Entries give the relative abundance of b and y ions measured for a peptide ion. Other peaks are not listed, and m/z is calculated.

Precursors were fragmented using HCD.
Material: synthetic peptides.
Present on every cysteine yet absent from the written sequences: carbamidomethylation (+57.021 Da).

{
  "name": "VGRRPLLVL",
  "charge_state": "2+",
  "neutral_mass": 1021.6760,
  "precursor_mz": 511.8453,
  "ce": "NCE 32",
  "data": {"132.102": [40.0, "y1"], "231.170": [60.0, "y2"], "340.222": [20.0, "b6^2"], "396.764": [60.0, "b7^2"], "446.298": [100.0, "b8^2"], "469.299": [40.0, "b4"]}
}

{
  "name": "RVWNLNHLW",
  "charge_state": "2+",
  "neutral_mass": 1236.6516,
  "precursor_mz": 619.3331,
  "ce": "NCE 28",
  "data": {"205.097": [6.0, "y1"], "318.181": [11.0, "y2"], "442.256": [1.0, "b3"], "455.240": [4.0, "y3"], "460.746": [100.0, "b7^2"], "517.288": [49.0, "b8^2"], "556.299": [2.0, "b4"], "569.283": [1.0, "y4"], "669.383": [5.0, "b5"], "783.426": [36.0, "b6"], "920.485": [27.0, "b7"], "1033.569": [2.0, "b8"]}
}

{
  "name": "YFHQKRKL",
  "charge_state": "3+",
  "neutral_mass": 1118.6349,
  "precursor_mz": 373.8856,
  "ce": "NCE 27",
  "data": {"311.139": [3.0, "b2"], "405.259": [99.0, "y6^2"], "448.198": [5.0, "b3"], "478.793": [100.0, "y7^2"], "544.393": [24.0, "y4"], "672.452": [51.0, "y5"]}
}

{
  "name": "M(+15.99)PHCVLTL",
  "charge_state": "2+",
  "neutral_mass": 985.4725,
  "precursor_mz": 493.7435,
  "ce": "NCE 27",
  "data": {"132.102": [49.0, "y1"], "233.150": [100.0, "y2"], "245.095": [9.0, "b2"], "271.596": [2.0, "b4^2"], "321.130": [16.0, "b5^2"], "346.234": [2.0, "y3"], "377.672": [11.0, "b6^2"], "382.154": [6.0, "b3"], "428.196": [24.0, "b7^2"], "542.185": [11.0, "b4"], "641.253": [69.0, "b5"], "754.337": [78.0, "b6"], "855.385": [21.0, "b7"]}
}

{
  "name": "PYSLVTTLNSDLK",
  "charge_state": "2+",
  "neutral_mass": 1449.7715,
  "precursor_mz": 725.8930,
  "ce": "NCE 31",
  "data": {"147.113": [11.0, "y1"], "260.197": [21.0, "y2"], "261.123": [62.0, "b2"], "348.155": [69.0, "b3"], "375.224": [4.0, "y3"], "461.239": [39.0, "b4"], "462.256": [15.0, "y4"], "560.308": [19.0, "b5"], "576.299": [20.0, "y5"], "661.356": [5.0, "b6"], "689.383": [15.0, "y6"], "762.403": [1.0, "b7"], "790.430": [28.0, "y7"], "875.487": [1.0, "b8"], "891.478": [100.0, "y8"], "990.547": [59.0, "y9"], "1103.631": [23.0, "y10"], "1190.663": [78.0, "y11"], "1353.726": [18.0, "y12"]}
}

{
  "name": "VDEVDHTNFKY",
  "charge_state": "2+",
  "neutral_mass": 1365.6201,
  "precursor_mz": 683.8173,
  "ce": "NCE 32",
  "data": {"215.103": [100.0, "b2"], "310.176": [57.0, "y2"], "344.145": [62.0, "b3"], "512.248": [21.0, "y8^2"], "571.287": [22.0, "y4"], "672.335": [24.0, "y5"], "809.394": [30.0, "y6"], "910.390": [54.0, "b8"], "924.421": [39.0, "y7"], "1023.489": [28.0, "y8"], "1057.458": [85.0, "b9"], "1152.532": [19.0, "y9"]}
}

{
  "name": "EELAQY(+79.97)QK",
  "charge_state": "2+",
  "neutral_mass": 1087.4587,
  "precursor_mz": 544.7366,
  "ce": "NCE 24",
  "data": {"147.113": [5.0, "y1"], "259.092": [33.0, "b2"], "275.171": [7.0, "y2"], "323.633": [3.0, "y4^2"], "359.152": [16.0, "y5^2"], "372.177": [10.0, "b3"], "415.694": [44.0, "y6^2"], "443.214": [3.0, "b4"], "480.215": [2.0, "y7^2"], "518.201": [51.0, "y3"], "571.272": [2.0, "b5"], "646.260": [64.0, "y4"], "717.297": [100.0, "y5"], "830.381": [46.0, "y6"]}
}

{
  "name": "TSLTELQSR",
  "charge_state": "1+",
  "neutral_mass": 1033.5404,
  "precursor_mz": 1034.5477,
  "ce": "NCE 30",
  "data": {"175.119": [100.0, "y1"], "262.151": [11.0, "y2"], "390.210": [13.0, "y3"], "403.219": [9.0, "b4"], "503.294": [67.0, "y4"], "532.261": [19.0, "b5"], "632.336": [10.0, "y5"], "645.345": [14.0, "b6"]}
}

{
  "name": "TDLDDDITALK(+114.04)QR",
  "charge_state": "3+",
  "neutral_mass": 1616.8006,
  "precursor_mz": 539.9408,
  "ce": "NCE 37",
  "data": {"175.119": [20.0, "y1"], "217.082": [41.0, "b2"], "273.161": [1.0, "y3^2"], "303.178": [31.0, "y2"], "329.703": [4.0, "y4^2"], "330.166": [10.0, "b3"], "365.222": [2.0, "y5^2"], "415.746": [2.0, "y6^2"], "445.193": [11.0, "b4"], "545.315": [73.0, "y3"], "560.220": [11.0, "b5"], "658.399": [71.0, "y4"], "675.247": [18.0, "b6"], "729.437": [86.0, "y5"], "788.331": [2.0, "b7"], "830.484": [100.0, "y6"], "889.379": [1.0, "b8"], "943.568": [11.0, "y7"], "1058.595": [6.0, "y8"], "1173.622": [5.0, "y9"], "1288.649": [5.0, "y10"]}
}

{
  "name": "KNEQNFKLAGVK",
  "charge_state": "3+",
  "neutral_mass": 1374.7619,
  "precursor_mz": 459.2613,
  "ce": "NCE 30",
  "data": {"147.113": [85.4, "y1"], "244.166": [4.8, "y5^2"], "246.181": [9.7, "y2"], "303.203": [22.6, "y3"], "308.213": [9.7, "y6^2"], "372.188": [11.3, "b3"], "374.240": [41.9, "y4"], "381.747": [16.1, "y7^2"], "438.769": [16.1, "y8^2"], "487.324": [96.8, "y5"], "501.772": [4.8, "b8^2"], "502.798": [53.2, "y9^2"], "537.291": [24.2, "b9^2"], "565.801": [12.9, "b10^2"], "567.319": [100.0, "y10^2"], "614.289": [6.5, "b5"], "615.419": [29.0, "y6"], "761.358": [12.9, "b6"], "762.487": [9.7, "y7"], "876.530": [11.3, "y8"], "889.453": [6.5, "b7"], "1004.589": [9.7, "y9"], "1073.574": [6.5, "b9"], "1130.595": [3.2, "b10"], "1133.631": [6.5, "y10"]}
}

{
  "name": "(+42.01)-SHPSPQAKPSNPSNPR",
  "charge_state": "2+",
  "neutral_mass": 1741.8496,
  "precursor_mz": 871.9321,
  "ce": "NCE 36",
  "data": {"175.119": [2.0, "y1"], "267.109": [67.0, "b2"], "272.172": [13.0, "y2"], "364.162": [6.0, "b3"], "386.215": [2.0, "y3"], "451.194": [23.0, "b4"], "473.247": [1.0, "y4"], "498.765": [3.0, "y9^2"], "534.283": [1.0, "y10^2"], "570.299": [19.0, "y5"], "646.839": [30.0, "y12^2"], "676.305": [7.0, "b6"], "684.342": [4.0, "y6"], "690.355": [8.0, "y13^2"], "738.881": [28.0, "y14^2"], "747.342": [5.0, "b7"], "771.374": [5.0, "y7"], "807.411": [5.0, "y15^2"], "868.427": [100.0, "y8"], "875.437": [7.0, "b8"], "996.522": [19.0, "y9"], "1067.559": [18.0, "y10"], "1173.565": [3.0, "b11"], "1195.618": [5.0, "y11"], "1292.671": [41.0, "y12"], "1379.703": [13.0, "y13"], "1476.755": [30.0, "y14"]}
}

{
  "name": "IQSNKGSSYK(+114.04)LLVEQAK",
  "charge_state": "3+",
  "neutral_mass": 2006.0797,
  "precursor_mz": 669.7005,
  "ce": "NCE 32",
  "data": {"147.113": [27.0, "y1"], "218.150": [20.0, "y2"], "242.150": [51.0, "b2"], "329.182": [18.0, "b3"], "346.208": [20.0, "y3"], "475.251": [47.0, "y4"], "521.816": [10.0, "y8^2"], "571.320": [5.0, "b5"], "574.320": [78.0, "y5"], "604.307": [10.0, "b10^2"], "660.849": [8.0, "b11^2"], "687.404": [94.0, "y6"], "715.373": [7.0, "b7"], "782.938": [18.0, "y13^2"], "800.488": [100.0, "y7"], "802.405": [14.0, "b8"], "883.476": [69.0, "y15^2"], "930.994": [6.0, "b16^2"], "947.505": [16.0, "y16^2"], "965.469": [17.0, "b9"], "1042.625": [18.0, "y8"], "1205.689": [7.0, "y9"], "1207.607": [9.0, "b10"], "1292.721": [10.0, "y10"], "1436.774": [12.0, "y12"]}
}

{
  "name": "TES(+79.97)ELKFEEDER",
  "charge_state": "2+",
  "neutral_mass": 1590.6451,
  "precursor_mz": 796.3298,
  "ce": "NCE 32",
  "data": {"175.119": [14.0, "y1"], "231.098": [11.0, "b2"], "304.162": [100.0, "y2"], "398.096": [1.0, "b3"], "419.188": [8.0, "y3"], "476.722": [10.0, "y7^2"], "527.138": [3.0, "b4"], "533.264": [9.0, "y8^2"], "548.231": [13.0, "y4"], "597.786": [7.0, "y9^2"], "677.274": [25.0, "y5"], "681.285": [3.0, "y10^2"], "824.342": [81.0, "y6"], "952.437": [53.0, "y7"], "1065.521": [23.0, "y8"], "1194.564": [14.0, "y9"], "1288.498": [4.0, "b10"]}
}